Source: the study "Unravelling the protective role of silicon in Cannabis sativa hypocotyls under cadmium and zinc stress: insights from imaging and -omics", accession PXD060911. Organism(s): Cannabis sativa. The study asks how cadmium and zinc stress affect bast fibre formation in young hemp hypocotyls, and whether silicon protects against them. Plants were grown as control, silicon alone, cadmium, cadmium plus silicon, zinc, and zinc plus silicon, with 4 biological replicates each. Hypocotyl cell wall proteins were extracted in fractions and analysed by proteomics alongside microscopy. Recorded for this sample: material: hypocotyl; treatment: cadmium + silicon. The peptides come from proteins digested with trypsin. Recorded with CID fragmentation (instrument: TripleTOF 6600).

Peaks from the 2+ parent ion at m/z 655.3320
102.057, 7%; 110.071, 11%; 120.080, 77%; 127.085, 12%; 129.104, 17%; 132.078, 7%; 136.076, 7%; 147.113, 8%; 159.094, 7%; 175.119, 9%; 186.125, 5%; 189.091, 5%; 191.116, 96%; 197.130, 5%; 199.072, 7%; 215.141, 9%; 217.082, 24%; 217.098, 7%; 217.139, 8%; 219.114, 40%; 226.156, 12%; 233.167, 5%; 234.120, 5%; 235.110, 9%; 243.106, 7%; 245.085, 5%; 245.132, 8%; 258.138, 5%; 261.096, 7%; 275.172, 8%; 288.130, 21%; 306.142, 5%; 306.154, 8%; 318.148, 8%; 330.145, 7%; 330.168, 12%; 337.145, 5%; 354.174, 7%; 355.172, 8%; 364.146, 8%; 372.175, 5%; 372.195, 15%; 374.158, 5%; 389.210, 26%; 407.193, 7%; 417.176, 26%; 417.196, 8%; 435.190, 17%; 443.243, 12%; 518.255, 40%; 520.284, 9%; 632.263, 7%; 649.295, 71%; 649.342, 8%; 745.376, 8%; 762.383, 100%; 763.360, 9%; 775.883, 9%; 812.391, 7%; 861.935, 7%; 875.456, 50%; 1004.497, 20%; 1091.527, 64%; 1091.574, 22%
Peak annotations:
147.113 → y1 +K
275.172 → y2 +Q
389.210 → y3 +N
518.255 → y4 +E
649.295 → y5 +M
762.383 → y6 +L
875.456 → y7 +I
1004.497 → y8 +E
1091.527 → y9 +S
219.114 → b2 +AF
306.142 → b3 +S
435.190 → b4 +E
372.195 → y3-NH3
632.263 → y5-NH3
288.130 → b3-H2O
417.176 → b4-H2O
191.116 → a2
407.193 → a4
199.072 → int SE-H2O
217.082 → int SE
243.106 → int NQ
245.132 → int LM
364.146 → int FSE
120.080 → imm F
ID: AFSEILMENQK [0.99]
Modified residues: none | Formula: C57H92N14O19S | Matched intensity: 70% | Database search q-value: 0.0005 | Neutral mass: 1308.649 Da | Stretches of unproven order: A1-F2